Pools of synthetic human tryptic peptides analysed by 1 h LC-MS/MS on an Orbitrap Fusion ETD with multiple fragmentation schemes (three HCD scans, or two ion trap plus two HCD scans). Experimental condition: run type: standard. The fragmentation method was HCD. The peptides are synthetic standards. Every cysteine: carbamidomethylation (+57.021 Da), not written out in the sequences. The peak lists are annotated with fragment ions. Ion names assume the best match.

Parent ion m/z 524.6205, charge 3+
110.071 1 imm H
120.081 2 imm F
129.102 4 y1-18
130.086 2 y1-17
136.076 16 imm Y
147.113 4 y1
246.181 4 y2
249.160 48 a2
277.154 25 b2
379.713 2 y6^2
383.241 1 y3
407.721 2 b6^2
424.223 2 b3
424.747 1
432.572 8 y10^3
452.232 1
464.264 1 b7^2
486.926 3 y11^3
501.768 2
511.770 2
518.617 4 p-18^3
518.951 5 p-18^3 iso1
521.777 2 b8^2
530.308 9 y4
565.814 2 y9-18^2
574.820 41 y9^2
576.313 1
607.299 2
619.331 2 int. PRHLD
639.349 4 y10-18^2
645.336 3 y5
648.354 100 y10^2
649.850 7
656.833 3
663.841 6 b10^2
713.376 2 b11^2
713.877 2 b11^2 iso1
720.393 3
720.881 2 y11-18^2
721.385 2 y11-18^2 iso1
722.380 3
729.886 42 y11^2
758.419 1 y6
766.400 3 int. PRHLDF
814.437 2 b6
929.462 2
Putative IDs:
  LYFPRHLDFHVK (0.99)
Elemental formula: C77H110N20O16
Calculated monoisotopic mass: 1570.8409 Da
Mass error: -0.8 ppm
Observed mass: 1570.840 Da